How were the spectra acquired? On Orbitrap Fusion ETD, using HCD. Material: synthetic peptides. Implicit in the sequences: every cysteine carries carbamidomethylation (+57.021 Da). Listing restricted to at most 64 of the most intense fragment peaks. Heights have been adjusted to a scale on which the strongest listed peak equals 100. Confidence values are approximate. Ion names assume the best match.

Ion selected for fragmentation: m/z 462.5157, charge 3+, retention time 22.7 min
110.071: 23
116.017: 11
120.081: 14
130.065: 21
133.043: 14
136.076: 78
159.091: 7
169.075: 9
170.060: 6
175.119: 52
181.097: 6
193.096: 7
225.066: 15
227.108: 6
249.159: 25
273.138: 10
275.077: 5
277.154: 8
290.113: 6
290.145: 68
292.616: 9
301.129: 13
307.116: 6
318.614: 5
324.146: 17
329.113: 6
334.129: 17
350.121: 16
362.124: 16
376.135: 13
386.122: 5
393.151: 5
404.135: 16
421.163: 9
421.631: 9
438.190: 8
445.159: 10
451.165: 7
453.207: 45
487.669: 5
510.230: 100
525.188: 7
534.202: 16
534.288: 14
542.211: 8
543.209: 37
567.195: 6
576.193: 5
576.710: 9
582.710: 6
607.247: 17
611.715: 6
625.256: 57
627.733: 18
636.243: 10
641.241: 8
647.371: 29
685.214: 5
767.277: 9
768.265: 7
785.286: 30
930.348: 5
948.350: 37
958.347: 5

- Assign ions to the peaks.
  110.071 [immonium H]; 133.043 [immonium C(cam)]; 136.076 [immonium Y]; 159.091 [immonium W]; 175.119 [y1]; 227.108 [y3 2+]; 290.145 [y2]; 292.616 [b4-NH3 2+]; 301.129 [b2]; 324.146 [WH internal]; 393.151 [y6 2+]; 421.163 [b3-NH3]; 438.190 [b3]; 453.207 [y3]; 510.230 [y4]; 534.202 [y8-H2O 2+]; 543.209 [y8 2+]; 576.193 [HYCD internal]; 607.247 [y5-H2O]; 625.256 [y5]; 627.733 [y9-NH3 2+]; 636.243 [y9 2+]; 767.277 [y6-H2O]; 768.265 [y6-NH3]; 785.286 [y6]; 930.348 [y7-H2O]; 948.350 [y7]

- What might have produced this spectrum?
  NWHYCDGYDR (confident)

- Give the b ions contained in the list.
  b2 and b3.

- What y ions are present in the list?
  y1, y2, y3, y4, y5, y6, y7, y8 and y9.